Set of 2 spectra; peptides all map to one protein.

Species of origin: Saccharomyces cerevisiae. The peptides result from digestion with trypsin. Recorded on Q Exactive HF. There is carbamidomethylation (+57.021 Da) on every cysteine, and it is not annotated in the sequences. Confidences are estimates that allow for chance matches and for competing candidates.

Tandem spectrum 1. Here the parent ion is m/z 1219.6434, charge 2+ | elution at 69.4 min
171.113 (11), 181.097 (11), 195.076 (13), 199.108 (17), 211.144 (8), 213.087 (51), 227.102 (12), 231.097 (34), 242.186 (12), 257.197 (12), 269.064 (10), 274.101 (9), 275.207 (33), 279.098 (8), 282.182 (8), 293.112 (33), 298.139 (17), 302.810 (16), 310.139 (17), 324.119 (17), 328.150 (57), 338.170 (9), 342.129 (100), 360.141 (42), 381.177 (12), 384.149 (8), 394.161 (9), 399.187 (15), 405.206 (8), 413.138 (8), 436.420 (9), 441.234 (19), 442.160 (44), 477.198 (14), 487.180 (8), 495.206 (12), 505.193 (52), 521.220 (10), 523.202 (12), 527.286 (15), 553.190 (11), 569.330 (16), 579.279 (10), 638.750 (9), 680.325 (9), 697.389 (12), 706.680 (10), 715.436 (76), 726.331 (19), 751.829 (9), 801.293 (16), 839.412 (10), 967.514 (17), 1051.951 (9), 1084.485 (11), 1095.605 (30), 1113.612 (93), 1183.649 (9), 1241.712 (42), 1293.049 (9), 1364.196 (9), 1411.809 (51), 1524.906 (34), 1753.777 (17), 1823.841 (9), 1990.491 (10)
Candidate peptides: {"ETEYYDILGIKPEATPTEIKK": "fairly high, 90%"}
Assignments: 275.207: y2, 715.436: y6, 1113.612: y10, 1241.712: y11, 1411.809: y13, 1524.906: y14, 231.097: b2, 360.141: b3, 523.202: b4, 801.293: b6, 1084.485: b9, 257.197: y2-H2O, 1095.605: y10-H2O, 213.087: b2-H2O, 342.129: b3-H2O, 505.193: b4-H2O, 495.206: a4, 171.113: int. LG, 181.097: int. TP-H2O, 199.108: int. TP, 227.102: int. PE, 242.186: int. IK, 279.098: int. YD, 293.112: int. EY, 298.139: int. PEA, 310.139: int. PTE-H2O, 328.150: int. PTE, 394.161: int. TEY, 399.187: int. PEAT, 441.234: int. PTEI, 442.160: int. YYD, 569.330: int. PTEIK

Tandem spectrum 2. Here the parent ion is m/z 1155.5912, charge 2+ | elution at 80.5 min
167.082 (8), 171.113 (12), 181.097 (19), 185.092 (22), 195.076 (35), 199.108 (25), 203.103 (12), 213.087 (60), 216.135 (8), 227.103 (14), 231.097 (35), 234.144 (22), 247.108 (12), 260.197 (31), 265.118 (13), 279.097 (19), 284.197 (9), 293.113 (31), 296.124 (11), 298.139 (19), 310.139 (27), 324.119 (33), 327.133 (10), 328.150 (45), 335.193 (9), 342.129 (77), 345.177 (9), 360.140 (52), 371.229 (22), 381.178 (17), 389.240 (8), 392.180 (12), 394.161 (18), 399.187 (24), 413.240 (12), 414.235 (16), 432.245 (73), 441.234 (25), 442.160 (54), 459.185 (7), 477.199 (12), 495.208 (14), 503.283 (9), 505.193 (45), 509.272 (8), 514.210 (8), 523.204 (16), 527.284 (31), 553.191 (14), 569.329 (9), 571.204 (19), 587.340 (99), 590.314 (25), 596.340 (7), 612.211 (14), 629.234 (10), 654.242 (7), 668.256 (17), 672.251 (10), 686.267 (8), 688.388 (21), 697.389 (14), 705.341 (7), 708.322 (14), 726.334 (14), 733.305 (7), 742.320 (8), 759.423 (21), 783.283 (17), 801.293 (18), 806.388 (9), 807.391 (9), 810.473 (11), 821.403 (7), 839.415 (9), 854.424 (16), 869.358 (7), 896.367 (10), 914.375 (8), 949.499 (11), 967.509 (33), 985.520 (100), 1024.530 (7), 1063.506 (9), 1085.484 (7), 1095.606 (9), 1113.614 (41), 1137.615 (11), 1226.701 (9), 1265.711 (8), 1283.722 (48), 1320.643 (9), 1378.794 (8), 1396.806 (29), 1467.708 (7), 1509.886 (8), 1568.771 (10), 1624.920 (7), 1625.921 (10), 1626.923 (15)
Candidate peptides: {"ETEYYDILGIKPEATPTEIK": "high, 99%"}
Assignments: 260.197: y2, 389.240: y3, 587.340: y5, 688.388: y6, 759.423: y7, 985.520: y9, 1113.614: y10, 1226.701: y11, 1283.722: y12, 1396.806: y13, 1509.886: y14, 1624.920: y15, 231.097: b2, 360.140: b3, 523.204: b4, 686.267: b5, 801.293: b6, 914.375: b7, 371.229: y3-H2O, 569.329: y5-H2O, 967.509: y9-H2O, 1095.606: y10-H2O, 1265.711: y12-H2O, 1378.794: y13-H2O, 213.087: b2-H2O, 342.129: b3-H2O, 505.193: b4-H2O, 668.256: b5-H2O, 783.283: b6-H2O, 896.367: b7-H2O, 203.103: a2, 495.208: a4, 171.113: int. LG, 181.097: int. TP-H2O, 199.108: int. TP, 227.103: int. PE, 265.118: int. EY-CO, 279.097: int. YD, 284.197: int. ILG, 293.113: int. EY, 298.139: int. PEA, 310.139: int. PTE-H2O, 327.133: int. YY, 328.150: int. PTE, 392.180: int. YDI, 394.161: int. TEY, 399.187: int. PEAT, 441.234: int. PTEI, 442.160: int. YYD, 571.204: int. EYYD, 1625.921: y15 isotope, 1626.923: y15 2nd isotope

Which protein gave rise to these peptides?
Protein CAJ1 (CAJ1, P39101).

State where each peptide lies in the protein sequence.
ETEYYDILGIKPEATPTEIK (4-23), ETEYYDILGIKPEATPTEIKK (4-24).

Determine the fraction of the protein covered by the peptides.
Coverage = 21/391 residues = 5%.